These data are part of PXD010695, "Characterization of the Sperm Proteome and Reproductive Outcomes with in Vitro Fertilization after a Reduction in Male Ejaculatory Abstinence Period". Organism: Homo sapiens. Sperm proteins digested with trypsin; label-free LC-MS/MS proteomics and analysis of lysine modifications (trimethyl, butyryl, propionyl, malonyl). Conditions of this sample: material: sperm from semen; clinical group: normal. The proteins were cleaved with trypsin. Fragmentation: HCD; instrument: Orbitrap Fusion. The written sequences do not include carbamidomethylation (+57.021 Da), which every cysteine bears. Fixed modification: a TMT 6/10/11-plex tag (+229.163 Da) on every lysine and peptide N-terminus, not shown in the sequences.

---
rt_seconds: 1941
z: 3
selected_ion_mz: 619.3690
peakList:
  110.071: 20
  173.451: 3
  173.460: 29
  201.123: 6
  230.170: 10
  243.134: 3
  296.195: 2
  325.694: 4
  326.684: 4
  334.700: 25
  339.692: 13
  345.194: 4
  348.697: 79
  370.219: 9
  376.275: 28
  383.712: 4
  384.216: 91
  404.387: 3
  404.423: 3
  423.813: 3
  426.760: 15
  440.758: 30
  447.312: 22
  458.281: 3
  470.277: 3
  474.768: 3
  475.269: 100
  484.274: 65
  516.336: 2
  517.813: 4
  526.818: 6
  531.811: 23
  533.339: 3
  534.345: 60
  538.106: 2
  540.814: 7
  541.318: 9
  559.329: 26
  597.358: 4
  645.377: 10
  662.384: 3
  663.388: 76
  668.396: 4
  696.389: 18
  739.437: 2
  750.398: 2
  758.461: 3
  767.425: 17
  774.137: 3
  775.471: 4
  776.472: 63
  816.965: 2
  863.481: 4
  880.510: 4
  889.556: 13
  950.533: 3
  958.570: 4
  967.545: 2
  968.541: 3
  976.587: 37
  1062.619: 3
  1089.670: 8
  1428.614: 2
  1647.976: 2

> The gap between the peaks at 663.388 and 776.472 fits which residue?
A difference of 113.084 is observed; it matches leucine or isoleucine (L/I), residue mass 113.084.

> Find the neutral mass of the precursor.
1855.085 Da, found by subtracting 1.00728 from the m/z and multiplying the difference by 3.

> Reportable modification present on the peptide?
None.

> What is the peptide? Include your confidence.
1) DLTHAISILESAK (high)

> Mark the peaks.
b7-H2O++ = 475.269, b5++ = 384.216, b4++ = 348.697, y4+ = 663.388, b7++ = 484.274, y5+ = 776.472, y3+ = 534.345, y7+ = 976.587, b6++ = 440.758, y1+ = 376.275, b3+ = 559.329, b8-H2O++ = 531.811, y2+ = 447.312, imm. H = 110.071, b4+ = 696.389, b5+ = 767.425, y6+ = 889.556, b4-H2O++ = 339.692, cleaved tag = 230.170, y4-H2O+ = 645.377, b3-H2O+ = 541.318, y8+ = 1089.670, b8++ = 540.814, int IS = 201.123, b9++ = 597.358, y7-H2O+ = 958.570, b1+ = 345.194, a4+ = 668.396, b6+ = 880.510, b2+ = 458.281, int LE = 243.134, y5-H2O+ = 758.461, b8-H2O+ = 1062.619, b7+ = 967.545, y3-H2O+ = 516.336

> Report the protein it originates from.
Leucine-rich repeat-containing protein 37A (LRRC37A, A6NMS7), residues 1274 to 1286 (other genes whose proteins hold it: 2).